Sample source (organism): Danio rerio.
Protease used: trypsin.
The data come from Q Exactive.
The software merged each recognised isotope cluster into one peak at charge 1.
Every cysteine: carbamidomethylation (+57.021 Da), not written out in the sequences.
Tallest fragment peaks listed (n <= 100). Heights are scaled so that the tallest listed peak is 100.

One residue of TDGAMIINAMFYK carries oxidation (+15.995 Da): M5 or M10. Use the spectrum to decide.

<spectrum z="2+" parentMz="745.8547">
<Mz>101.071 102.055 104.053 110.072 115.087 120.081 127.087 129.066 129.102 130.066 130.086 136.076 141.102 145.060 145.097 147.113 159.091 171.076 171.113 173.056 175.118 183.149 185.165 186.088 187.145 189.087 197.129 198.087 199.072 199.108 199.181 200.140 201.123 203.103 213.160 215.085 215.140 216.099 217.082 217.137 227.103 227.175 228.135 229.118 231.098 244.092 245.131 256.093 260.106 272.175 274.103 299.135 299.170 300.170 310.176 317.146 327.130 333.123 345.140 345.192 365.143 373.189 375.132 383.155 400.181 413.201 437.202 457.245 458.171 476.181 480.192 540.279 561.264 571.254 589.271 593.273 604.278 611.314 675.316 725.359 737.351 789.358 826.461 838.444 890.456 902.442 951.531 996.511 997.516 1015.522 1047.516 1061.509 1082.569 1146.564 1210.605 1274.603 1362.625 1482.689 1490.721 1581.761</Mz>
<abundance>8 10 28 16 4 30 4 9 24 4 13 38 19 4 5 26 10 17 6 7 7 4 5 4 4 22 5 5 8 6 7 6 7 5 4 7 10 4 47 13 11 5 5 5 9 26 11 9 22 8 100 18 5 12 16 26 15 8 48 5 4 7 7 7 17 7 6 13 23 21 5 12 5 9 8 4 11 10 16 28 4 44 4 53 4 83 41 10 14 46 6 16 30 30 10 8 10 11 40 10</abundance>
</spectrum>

The site turns out to be M10: TDGAMIINAM[+15.9949]FYK. The fragment evidence, y6 at 789.358, y7 at 902.442 and y8 at 1015.522, agrees with M10 but not with M5.

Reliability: firm
Annotated peaks: int(GA-CO) at 101.07, immonium M at 104.05, immonium F at 120.08, int(GA) at 129.07, y1-H2O at 129.10, y1-NH3 at 130.09, immonium Y at 136.08, int(DG-CO) at 145.06, y1 at 147.11, int(DG) at 173.06, int(NA) at 186.09, a2 at 189.09, b2-H2O at 199.07, int(II-CO) at 199.18, int(IN-CO) at 200.14, b2 at 217.08, int(MI-CO) at 217.14, int(II) at 227.18, int(IN) at 228.14, int(DGA) at 244.09, int(MI) at 245.13, b3-H2O at 256.09, int(GAM) at 260.11, b3 at 274.10, int(INA) at 299.17, y2 at 310.18, a4 at 317.15, b4-H2O at 327.13, int(NAM[+15.9949]) at 333.12, b4 at 345.14, int(GAMI) at 373.19, int(DGAM) at 375.13, y3 at 457.25, b5-H2O at 458.17, b5 at 476.18, int(NAM[+15.9949]F) at 480.19, y4-CH4SO at 540.28, b6-H2O at 571.25, y4 at 604.28, y5-CH4SO at 611.31, y5 at 675.32, y6-CH4SO at 725.36, y6 at 789.36, y7-CH4SO at 838.44, y7 at 902.44, y8-CH4SO at 951.53, y8 at 1015.52, y9-CH4SO at 1082.57, y9 at 1146.56